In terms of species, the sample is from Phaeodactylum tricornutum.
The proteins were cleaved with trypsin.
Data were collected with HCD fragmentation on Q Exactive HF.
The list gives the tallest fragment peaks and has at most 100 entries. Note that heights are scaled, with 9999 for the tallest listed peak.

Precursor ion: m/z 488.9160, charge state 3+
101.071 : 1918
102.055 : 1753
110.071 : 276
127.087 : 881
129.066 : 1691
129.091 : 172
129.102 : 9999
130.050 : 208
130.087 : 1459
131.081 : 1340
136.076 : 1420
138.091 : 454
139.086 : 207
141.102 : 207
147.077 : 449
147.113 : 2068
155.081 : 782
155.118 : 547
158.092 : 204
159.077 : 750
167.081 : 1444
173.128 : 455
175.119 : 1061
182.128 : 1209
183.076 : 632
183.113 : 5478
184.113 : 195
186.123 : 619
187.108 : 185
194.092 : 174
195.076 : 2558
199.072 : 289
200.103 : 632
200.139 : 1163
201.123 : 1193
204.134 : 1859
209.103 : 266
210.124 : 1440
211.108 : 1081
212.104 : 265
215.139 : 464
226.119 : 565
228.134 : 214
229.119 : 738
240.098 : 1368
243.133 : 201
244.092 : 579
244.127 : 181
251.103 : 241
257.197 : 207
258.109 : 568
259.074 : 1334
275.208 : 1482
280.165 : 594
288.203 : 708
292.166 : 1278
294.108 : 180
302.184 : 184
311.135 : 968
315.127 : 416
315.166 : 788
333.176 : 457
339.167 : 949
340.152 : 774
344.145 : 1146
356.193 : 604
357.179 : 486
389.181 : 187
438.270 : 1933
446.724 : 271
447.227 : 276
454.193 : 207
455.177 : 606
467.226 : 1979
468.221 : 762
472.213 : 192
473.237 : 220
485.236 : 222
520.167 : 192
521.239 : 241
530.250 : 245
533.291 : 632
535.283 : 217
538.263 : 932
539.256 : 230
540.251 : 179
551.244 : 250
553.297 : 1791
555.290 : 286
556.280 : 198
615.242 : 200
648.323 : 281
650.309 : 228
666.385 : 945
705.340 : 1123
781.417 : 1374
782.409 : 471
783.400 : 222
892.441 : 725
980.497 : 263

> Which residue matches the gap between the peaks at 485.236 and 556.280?
The observed gap, 71.044, agrees with the residue mass of alanine (A), 71.037.

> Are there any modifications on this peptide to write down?
Negative.

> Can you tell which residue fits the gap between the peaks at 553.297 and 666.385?
A gap of 113.088 fits leucine or isoleucine (L/I), residue mass 113.084.

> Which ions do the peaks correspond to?
a1 at 101.071; imm(E) at 102.055; y1-H2O at 129.102; y1-NH3 at 130.087; imm(Y) at 136.076; y1 at 147.113; a2 at 200.139; b2-H2O at 210.124; b2-NH3 at 211.108; b2 at 228.134; y2-H2O at 257.197; y2 at 275.208; b3-H2O at 339.167; b3-NH3 at 340.152; internal-DID at 344.145; b3 at 357.179; y3 at 438.270; y7-NH3^2 at 446.724; y7-NH3^2 M+1 at 447.227; b4-H2O at 467.226; b4 at 485.236; y4-H2O at 535.283; b5-H2O at 538.263; y4 at 553.297; b5 at 556.280; y5 at 666.385; y6 at 781.417; y7-NH3 at 892.441; y8 at 980.497

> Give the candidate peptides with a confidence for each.
QVEQAQDIDYKK
P(correct): 99%

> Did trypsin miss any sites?
1, after K11.